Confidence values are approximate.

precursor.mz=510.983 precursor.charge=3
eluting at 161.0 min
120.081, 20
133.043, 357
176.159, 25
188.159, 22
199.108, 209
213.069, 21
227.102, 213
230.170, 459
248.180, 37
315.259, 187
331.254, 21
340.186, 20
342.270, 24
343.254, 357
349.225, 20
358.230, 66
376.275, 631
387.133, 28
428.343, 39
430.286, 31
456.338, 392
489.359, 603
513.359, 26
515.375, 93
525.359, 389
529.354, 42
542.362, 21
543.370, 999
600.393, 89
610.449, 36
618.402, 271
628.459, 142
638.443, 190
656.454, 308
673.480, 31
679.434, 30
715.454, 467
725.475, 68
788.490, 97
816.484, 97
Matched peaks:
- immonium C(cam), 133.043
- int. PE-CO, 199.108
- int. PE, 227.102
- whole tag, 230.170
- a1, 315.259
- int. PEI, 340.186
- b1, 343.254
- y4-H2O++, 349.225
- y4++, 358.230
- y1, 376.275
- int. C(+57.02)PE, 387.133
- a2, 428.343
- b2, 456.338
- y2, 489.359
- a3, 515.375
- b3-H2O, 525.359
- b3, 543.370
- y3-H2O, 600.393
- y3, 618.402
- a4, 628.459
- b4-H2O, 638.443
- b4, 656.454
- y4, 715.454
- a5, 788.490
- b5, 816.484
Call: (+229.16)-ILSLC(+57.02)PEIK(+229.16), 99%
Mods: a TMT 6/10/11-plex tag on the N-terminus, carbamidomethylation on C5 and a TMT 6/10/11-plex tag on K9; Chemical formula: C64[13C]8H125N13[15N]2O18S; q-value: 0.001; Protein match: Pyridoxal phosphate homeostasis protein (PLPBP, O94903); Position in protein: 82-90; Precursor neutral mass: 1529.927 Da

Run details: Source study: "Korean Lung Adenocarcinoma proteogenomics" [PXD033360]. Taxonomy: Homo sapiens. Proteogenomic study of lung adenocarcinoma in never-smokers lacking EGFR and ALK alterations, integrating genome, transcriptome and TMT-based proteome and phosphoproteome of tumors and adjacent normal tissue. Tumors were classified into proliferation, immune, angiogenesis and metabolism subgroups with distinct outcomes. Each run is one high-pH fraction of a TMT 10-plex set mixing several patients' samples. Conditions of this sample: material: lung tissue; clinical group: never-smoker lung adenocarcinoma without EGFR or ALK alteration; extract: tryptic peptides, high-pH reversed-phase fraction, global proteome; fraction: 22. The sample was digested using trypsin. The spectra come from Q Exactive, and fragmentation was by HCD.